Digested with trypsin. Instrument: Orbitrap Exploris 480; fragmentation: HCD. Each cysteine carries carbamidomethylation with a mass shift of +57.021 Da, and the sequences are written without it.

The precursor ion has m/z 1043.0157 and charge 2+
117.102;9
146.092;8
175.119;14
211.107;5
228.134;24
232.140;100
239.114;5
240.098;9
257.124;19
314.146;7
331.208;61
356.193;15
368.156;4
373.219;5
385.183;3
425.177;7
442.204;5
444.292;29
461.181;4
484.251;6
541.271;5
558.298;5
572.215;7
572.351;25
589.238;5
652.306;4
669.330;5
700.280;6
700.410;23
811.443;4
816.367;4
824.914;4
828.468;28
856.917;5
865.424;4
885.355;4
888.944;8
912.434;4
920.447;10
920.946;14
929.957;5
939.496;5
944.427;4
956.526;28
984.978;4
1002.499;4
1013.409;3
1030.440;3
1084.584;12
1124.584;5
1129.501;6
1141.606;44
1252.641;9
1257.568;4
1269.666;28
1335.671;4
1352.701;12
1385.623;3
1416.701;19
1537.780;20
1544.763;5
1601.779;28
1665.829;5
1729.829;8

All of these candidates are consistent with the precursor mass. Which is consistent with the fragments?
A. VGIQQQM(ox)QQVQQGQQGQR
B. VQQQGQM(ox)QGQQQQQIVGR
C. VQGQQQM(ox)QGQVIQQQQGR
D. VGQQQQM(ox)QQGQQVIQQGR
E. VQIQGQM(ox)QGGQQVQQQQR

B, i.e. VQQQGQM(ox)QGQQQQQIVGR. Matched b and y ions: 1 for A, 26 for B, 14 for C, 16 for D and 2 for E.

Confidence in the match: 0.99
Peak identities:
y_1	175.119
b_2-NH3	211.107
b_2	228.134
y_2	232.140
int QQ	257.124
int QQG	314.146
y_3	331.208
b_3	356.193
int QQQ	385.183
int QQQG	442.204
y_4	444.292
int QGQM(ox)	461.181
b_4	484.251
b_5	541.271
y_5	572.351
b_6-NH3	652.306
b_6	669.330
y_6	700.410
y_7-NH3	811.443
b_7	816.367
y_7	828.468
y_15-NH3++	856.917
y_15++	865.424
y_16-NH3++	920.946
y_8-NH3	939.496
b_8	944.427
y_8	956.526
y_9	1084.584
y_10-NH3	1124.584
b_10	1129.501
y_10	1141.606
y_11-NH3	1252.641
b_11	1257.568
y_11	1269.666
y_12-CH4SO	1352.701
b_12	1385.623
y_12	1416.701
y_14-CH4SO	1537.780
y_13	1544.763
y_14	1601.779
y_15-CH4SO	1665.829
y_15	1729.829